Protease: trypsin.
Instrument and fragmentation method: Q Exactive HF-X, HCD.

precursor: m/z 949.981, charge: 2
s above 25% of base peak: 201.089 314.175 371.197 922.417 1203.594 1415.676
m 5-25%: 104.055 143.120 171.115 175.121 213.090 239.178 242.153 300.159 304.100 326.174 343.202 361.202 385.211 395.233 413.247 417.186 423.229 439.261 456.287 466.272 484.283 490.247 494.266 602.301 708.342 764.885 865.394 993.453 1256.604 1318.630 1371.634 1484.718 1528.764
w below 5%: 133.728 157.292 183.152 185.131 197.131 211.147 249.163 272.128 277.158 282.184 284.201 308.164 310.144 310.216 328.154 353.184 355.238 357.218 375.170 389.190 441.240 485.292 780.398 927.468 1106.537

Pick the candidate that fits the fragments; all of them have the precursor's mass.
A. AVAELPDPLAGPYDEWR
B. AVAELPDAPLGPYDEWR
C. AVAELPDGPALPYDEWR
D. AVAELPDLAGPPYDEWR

The answer is AVAELPDPLAGPYDEWR, option A.

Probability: 99%
Marked peaks:
143.12: a2
171.12: b2
175.12: y1
183.15: internal LP-CO
185.13: internal LA
201.09: internal AE
211.15: internal LP
213.09: internal PD
242.15: b3
282.18: internal PLA
300.16: internal VAE
310.14: internal PDP
314.18: internal AEL
326.17: internal LPD
343.20: a4
353.18: b4-H2O
361.20: y2
371.20: b4
389.19: internal AGPY
413.25: internal VAEL
423.23: internal LPDP
456.29: a5
466.27: b5-H2O
484.28: b5
490.25: y3
494.27: internal PDPLA
602.30: y10^2
708.34: y12^2
764.89: y13^2
865.39: y6
922.42: y7
993.45: y8
1106.54: y9
1203.59: y10
1318.63: y11
1415.68: y12
1528.76: y13
Likely interfering peptide: GDMLIDGGNTFFEDTIR (2+, m/z 950.95): b3 304.10, b4 417.19, y6 780.40, y7 927.47, y11 1256.60, y12 1371.63, y13 1484.72